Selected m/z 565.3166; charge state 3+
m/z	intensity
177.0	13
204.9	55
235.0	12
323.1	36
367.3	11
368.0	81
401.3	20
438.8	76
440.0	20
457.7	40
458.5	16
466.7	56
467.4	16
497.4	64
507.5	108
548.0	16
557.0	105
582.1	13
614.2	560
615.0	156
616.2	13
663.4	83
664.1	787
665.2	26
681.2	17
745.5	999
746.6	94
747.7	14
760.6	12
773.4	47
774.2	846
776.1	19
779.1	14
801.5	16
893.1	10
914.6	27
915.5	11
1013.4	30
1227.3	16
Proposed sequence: FGYVDVVIEQLKQR (99%)
Mods: none
Formula: C78H124N20O22
Error: +4.8 ppm
Explained intensity: 82%
Backbone bonds with an ion: 8 of 13
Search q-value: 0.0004
Protein match: Aldehyde-alcohol dehydrogenase (C8U37_1337, A0A2T5I843)
Location: 500-513
Species: Trichococcus patagoniensis
Measured neutral mass: 1692.928 Da
Ions assigned: b2 at 204.9 | b3 at 368.0 | y6++ at 401.3 | y7++ at 457.7 | y12+++ at 497.4 | y8++ at 507.5 | y9++ at 557.0 | y10++ at 614.2 | y11++ at 664.1 | y12++ at 745.5 | y13++ at 774.2 | y7 at 914.6 | y7 M+1 at 915.5 | y8 at 1013.4

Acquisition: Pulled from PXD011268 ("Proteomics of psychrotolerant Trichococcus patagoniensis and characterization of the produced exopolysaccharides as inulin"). This one is from Trichococcus patagoniensis. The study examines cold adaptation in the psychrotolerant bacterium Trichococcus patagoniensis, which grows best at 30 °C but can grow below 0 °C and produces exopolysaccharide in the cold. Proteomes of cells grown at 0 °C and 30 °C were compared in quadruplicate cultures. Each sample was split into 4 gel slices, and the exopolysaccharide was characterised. Conditions of this sample: strain: DSM 18806T; material: cells; treatment: growth at 30 °C; extract: French press lysate, in-gel tryptic digest; fraction: gel slice a. Digested with trypsin. The instrument in this experiment was LTQ Orbitrap; ions were fragmented by CID. Fragment tolerance: 0.5 m/z.